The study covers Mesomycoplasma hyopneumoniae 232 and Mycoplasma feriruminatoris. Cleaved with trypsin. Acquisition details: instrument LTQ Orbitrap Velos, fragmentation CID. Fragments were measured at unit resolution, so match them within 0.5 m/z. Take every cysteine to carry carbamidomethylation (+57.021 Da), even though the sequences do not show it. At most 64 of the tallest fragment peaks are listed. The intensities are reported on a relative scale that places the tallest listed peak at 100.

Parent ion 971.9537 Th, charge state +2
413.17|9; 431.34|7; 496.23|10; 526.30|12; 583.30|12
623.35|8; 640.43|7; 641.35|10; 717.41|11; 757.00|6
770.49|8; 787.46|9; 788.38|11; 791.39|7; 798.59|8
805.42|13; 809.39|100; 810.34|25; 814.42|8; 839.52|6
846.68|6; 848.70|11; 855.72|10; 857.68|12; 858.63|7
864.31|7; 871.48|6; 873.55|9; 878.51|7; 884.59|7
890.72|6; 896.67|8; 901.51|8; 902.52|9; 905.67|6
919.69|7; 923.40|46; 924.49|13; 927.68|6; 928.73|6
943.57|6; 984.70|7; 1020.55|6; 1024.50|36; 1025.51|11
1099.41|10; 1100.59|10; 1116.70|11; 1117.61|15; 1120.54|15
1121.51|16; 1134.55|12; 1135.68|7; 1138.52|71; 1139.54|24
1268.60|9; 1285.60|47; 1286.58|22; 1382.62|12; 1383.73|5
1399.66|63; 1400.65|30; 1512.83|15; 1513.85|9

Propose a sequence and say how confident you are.
TDLTLNFNTNPESSFDK (confident)

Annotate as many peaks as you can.
  413.17 b4-H2O
  431.34 b4
  496.23 y4
  526.30 b5-H2O
  583.30 y5
  640.43 b6-H2O
  641.35 b6-NH3
  757.00 y13++
  787.46 b7-H2O
  788.38 b7-NH3
  791.39 y7-H2O
  798.59 y14-H2O++
  805.42 b7
  809.39 y7
  810.34 y7 13C
  901.51 b8-H2O
  902.52 b8-NH3
  923.40 y8
  924.49 y8 13C
  1020.55 b9
  1024.50 y9
  1025.51 y9 13C
  1117.61 b10-NH3
  1120.54 y10-H2O
  1121.51 y10-NH3
  1134.55 b10
  1135.68 b10 13C
  1138.52 y10
  1139.54 y10 13C
  1268.60 y11-NH3
  1285.60 y11
  1286.58 y11 13C
  1382.62 y12-NH3
  1383.73 y12-NH3 13C
  1399.66 y12
  1400.65 y12 13C
  1512.83 y13
  1513.85 y13 13C